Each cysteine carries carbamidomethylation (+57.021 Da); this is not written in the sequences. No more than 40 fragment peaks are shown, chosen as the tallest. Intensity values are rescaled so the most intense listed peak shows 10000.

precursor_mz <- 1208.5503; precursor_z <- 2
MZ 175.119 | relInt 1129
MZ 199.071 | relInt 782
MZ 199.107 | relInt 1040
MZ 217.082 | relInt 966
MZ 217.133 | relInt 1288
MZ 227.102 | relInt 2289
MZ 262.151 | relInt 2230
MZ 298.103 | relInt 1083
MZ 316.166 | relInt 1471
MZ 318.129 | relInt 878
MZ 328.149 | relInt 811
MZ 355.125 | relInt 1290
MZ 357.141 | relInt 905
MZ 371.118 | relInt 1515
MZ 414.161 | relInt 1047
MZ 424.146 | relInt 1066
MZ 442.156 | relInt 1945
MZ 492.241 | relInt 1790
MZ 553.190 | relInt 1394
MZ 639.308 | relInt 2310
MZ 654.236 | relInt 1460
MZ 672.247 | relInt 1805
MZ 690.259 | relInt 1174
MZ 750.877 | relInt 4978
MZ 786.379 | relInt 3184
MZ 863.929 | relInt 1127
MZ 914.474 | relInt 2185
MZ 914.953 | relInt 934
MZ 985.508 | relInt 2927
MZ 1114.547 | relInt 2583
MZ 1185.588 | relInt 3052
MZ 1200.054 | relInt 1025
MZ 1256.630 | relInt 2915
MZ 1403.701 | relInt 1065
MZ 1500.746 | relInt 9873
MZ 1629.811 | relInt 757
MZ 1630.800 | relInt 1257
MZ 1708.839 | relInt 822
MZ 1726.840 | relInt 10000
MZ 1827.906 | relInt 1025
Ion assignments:
175.119 y1
262.151 y2
492.241 y4
639.308 y5
786.379 y6
914.474 y7
985.508 y8
1114.547 y9
1185.588 y10
1256.630 y11
1403.701 y12
1500.746 y13
750.877 y13²⁺
1726.840 y15
863.929 y15²⁺
1827.906 y16
690.259 b7
1708.839 y15-H2O
298.103 b3-H2O
355.125 b4-H2O
442.156 b5-H2O
672.247 b7-H2O
199.071 internal-SE-H2O
199.107 internal-TP
217.082 internal-SE
227.102 internal-PE
316.166 internal-PFA
318.129 internal-SET
328.149 internal-ETP
Interpretation: EADGSETPEPFAAEAKFFTESR (prob. 0.99)
Modified residues: none
Formula: C106H154N26O39
Bond coverage: 14 of 21
Protein match: Staphylococcal nuclease domain-containing protein 1 (SND1, Q7KZF4)
Organism: Homo sapiens
Neutral mass: 2415.086 Da

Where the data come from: Taxon: Homo sapiens. Recorded for this sample: clinical group: histologically normal; time: fetal; material: ovary; extract: basic reversed-phase peptide fractionation; method: basic reversed-phase fractionation, LTQ Orbitrap Elite; fraction: 06. Proteolysis was carried out with trypsin. Fragmentation | HCD.